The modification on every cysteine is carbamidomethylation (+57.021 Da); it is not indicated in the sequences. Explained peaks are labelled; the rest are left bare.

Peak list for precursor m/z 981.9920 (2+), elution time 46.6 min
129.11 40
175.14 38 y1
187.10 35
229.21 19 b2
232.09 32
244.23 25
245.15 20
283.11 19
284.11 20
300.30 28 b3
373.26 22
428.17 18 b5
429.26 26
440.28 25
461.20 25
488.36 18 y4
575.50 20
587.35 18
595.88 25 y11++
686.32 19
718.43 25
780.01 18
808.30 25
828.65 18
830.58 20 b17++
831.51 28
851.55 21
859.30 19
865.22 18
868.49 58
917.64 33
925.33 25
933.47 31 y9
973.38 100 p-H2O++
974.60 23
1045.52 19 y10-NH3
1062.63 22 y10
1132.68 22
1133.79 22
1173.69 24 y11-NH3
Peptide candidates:
1. LDAAGTPFKEGTSAELAER (0.99)
Elemental formula: C84H135N23O31 | Calculated monoisotopic mass: 1961.9694 Da | Matched intensity: 34% | Cleavages seen: 9 of 18 | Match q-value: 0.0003 | Protein: Biphenyl-2,3-diol 1,2-dioxygenase (MSMEG_6036, A0R522) | Position in protein: 81-99 | Measured neutral mass: 1961.969 Da

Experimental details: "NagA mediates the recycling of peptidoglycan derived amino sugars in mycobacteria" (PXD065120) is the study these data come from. In terms of species, the sample is from Mycolicibacterium smegmatis. Experimental condition: material: whole cells; medium: Middlebrook 7H9; time: mid-exponential phase (OD600 0.8); genotype: nagA deletion mutant. The digesting enzyme was trypsin. The spectra were recorded on Orbitrap Fusion. Fragment tolerance: 0.5 m/z.